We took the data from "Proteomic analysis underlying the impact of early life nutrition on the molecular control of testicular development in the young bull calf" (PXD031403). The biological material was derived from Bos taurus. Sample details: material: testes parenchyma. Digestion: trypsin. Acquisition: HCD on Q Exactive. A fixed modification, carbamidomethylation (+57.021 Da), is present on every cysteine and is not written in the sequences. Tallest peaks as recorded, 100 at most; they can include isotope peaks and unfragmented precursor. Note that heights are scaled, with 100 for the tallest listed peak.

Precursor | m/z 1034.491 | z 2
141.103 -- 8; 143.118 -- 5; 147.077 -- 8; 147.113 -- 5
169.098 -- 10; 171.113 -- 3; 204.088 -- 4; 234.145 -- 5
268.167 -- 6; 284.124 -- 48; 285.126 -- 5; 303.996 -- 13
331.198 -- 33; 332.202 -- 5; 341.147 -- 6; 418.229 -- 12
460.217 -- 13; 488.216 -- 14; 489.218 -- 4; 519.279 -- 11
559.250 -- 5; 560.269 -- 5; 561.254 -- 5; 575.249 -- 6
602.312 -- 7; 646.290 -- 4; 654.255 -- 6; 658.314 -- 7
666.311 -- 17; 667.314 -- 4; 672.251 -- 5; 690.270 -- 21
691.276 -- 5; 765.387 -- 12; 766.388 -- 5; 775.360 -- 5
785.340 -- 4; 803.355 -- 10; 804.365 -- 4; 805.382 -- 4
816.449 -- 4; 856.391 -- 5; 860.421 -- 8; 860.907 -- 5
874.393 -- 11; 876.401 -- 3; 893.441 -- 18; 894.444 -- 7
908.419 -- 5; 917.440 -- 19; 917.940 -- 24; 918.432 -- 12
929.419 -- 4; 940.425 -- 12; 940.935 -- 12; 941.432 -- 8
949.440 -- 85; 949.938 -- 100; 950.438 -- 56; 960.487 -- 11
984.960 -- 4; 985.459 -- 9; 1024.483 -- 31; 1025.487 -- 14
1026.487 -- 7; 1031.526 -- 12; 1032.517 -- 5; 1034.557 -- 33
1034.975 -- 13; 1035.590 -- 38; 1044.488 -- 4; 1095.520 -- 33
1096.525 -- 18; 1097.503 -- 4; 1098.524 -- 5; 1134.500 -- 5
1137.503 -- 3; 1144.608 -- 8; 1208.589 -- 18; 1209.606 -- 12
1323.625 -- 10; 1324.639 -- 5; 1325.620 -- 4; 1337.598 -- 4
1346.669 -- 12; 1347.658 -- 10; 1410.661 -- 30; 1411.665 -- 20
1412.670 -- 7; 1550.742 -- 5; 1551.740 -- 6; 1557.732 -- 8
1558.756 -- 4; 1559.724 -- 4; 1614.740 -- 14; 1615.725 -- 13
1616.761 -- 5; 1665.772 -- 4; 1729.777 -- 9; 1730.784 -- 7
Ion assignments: int AP-CO 141.103, a2 143.118, y1 147.113, int AP 169.098, b2 171.113, y2 234.145, b3 268.167, int PAD 284.124, int PAD iso1 285.126, y3 331.198, y3 iso1 332.202, int PADG 341.147, y4 418.229, int PADGF 488.216, int PADGF iso1 489.218, y5 519.279, int PADGFS 575.249, y6-CH4SO 602.312, b7 658.314, y6 666.311, y6 iso1 667.314, y7 765.387, y7 iso1 766.388, y16-H2O^2 856.391, y8-NH3 876.401, y8 893.441, y8 iso1 894.444, y18-CH4SO^2 917.440, y18-CH4SO^2 iso1 917.940, y18-H2O^2 940.425, y18^2 949.440, y18^2 iso1 949.938, y18^2 iso2 950.438, y9-CH4SO 960.487, y19^2 984.960, y9 1024.483, y9 iso1 1025.487, y9 iso2 1026.487, y10-CH4SO 1031.526, b11 1044.488, y10 1095.520, y10 iso1 1096.525, y11-CH4SO 1144.608, y11 1208.589, y12 1323.625, y12 iso1 1324.639, y13-CH4SO 1346.669, y13 1410.661, y13 iso1 1411.665, y13 iso2 1412.670, y14 1557.732, y15 1614.740, y16-CH4SO 1665.772, y16 1729.777, y16 iso1 1730.784
Interpretation: VAPADGFSDLAMQVM[+15.9949]TSPSK
How sure: very strong, 99%
Modified residues: oxidation on M15
Chemical formula: C88H142N22O31S2
Monoisotopic mass: 2066.9653 Da
Matched intensity: 70%
Backbone bonds with an ion: 19 of 19
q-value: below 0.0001
Source protein: Golgi apparatus protein 1 (GLG1, A0AAA9SE43)
Protein's organism: Bos taurus
Residues the ladder does not order: none